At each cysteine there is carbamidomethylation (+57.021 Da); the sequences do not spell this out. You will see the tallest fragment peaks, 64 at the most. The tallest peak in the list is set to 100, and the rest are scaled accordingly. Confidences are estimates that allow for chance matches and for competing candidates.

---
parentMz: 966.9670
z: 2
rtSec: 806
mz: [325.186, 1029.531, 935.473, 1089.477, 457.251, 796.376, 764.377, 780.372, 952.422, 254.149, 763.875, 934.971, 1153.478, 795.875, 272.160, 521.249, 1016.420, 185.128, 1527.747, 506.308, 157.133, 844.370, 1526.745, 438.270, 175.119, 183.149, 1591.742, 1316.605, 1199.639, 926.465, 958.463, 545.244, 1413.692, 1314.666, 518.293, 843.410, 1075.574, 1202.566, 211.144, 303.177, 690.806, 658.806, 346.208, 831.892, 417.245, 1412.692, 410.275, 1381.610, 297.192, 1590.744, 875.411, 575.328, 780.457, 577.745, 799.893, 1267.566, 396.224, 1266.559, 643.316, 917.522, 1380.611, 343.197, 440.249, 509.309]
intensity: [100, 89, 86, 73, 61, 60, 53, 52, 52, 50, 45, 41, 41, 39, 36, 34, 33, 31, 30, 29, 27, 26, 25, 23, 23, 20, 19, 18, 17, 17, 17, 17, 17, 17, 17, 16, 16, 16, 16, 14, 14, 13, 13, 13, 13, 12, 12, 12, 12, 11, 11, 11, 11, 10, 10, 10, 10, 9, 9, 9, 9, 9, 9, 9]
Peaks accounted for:
| m/z | ion |
|---|---|
| 325.186 | b4-H2O |
| 935.473 | p-CH4SO^2+ M+1 |
| 1089.477 | y11-CH4SO |
| 457.251 | y5-CH4SO |
| 796.376 | y15^2+ M+1 |
| 764.377 | y15-CH4SO^2+ M+1 |
| 780.372 | y8-CH4SO |
| 952.422 | y10-CH4SO |
| 254.149 | b3-H2O |
| 763.875 | y15-CH4SO^2+ |
| 934.971 | p-CH4SO^2+ |
| 1153.478 | y11 |
| 795.875 | y15^2+ |
| 272.160 | b3 |
| 521.249 | y5 |
| 1016.420 | y10 |
| 185.128 | b2 |
| 1527.747 | y15-CH4SO M+1 |
| 157.133 | a2 |
| 844.370 | y8 |
| 1526.745 | y15-CH4SO |
| 438.270 | internal-PINI |
| 175.119 | y1 |
| 1591.742 | y15 M+1 |
| 1316.605 | y13-CH4SO |
| 958.463 | p-NH3^2+ |
| 1413.692 | b14 M+1 |
| 1202.566 | y12-CH4SO |
| 303.177 | y3 |
| 690.806 | y13^2+ |
| 658.806 | y13-CH4SO^2+ |
| 1412.692 | b14 |
| 1381.610 | y13 M+1 |
| 1590.744 | y15 |
| 575.328 | internal-PINIH |
| 780.457 | b8 |
| 1267.566 | y12 M+1 |
| 396.224 | internal-APIN |
| 1266.559 | y12 |
| 643.316 | y7-CH4SO |
| 917.522 | b9 |
| 1380.611 | y13 |
| 343.197 | b4 |
| 440.249 | b5 |
Peptide matches:
1. ALSAPINIHGDHADAM(+15.99)GAR	99%
Backbone bonds with an ion: 12 of 18
Species: Coprothermobacter proteolyticus
Measured neutral mass: 1931.919 Da

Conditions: Digestion protease: trypsin. Spectra from Q Exactive, fragmentation method HCD.